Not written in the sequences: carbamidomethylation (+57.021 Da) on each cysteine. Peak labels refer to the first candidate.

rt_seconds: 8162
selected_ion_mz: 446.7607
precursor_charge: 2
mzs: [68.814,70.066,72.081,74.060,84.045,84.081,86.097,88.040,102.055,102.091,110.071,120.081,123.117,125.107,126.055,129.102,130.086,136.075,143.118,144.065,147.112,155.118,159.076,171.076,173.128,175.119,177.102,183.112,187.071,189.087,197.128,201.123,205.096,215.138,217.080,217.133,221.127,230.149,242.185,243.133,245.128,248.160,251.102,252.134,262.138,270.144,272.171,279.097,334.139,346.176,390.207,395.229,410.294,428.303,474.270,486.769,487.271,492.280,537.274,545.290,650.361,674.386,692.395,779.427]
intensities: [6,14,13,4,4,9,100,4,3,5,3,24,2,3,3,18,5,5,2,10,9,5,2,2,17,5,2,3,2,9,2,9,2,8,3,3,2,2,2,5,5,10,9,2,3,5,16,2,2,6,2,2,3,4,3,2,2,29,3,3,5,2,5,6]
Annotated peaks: y1 147.112, y2 248.160, y3 395.229, y4 492.280, y6 692.395, y7 779.427, b2 201.123, y1-H2O 129.102, y1-NH3 130.086, y2-H2O 230.149, y4-H2O 474.270, y6-H2O 674.386, b2-H2O 183.112, b3-H2O 270.144, a2 173.128, internal PF-CO 217.133, internal PF 245.128, internal PFT 346.176, imm(P) 70.066, imm(T) 74.060, imm(K-NH3) 84.081, imm(L/I) 86.097, imm(F) 120.081
Sequence: LSSLPFTK - secure
Theoretical neutral mass: 891.5066 Da | Mass error: +0.3 ppm | Share of listed intensity explained: 63% | Backbone bonds with an ion: 6 of 7 | From protein: Nuclear transport factor 2 isoform X1 (nutf2, A0AC58HTA0) | Residues: 56-63

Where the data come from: The sample was taken from Danio rerio. Recorded for this sample: material: whole brain homogenate. The peptides come from proteins digested with trypsin. Run on Q Exactive.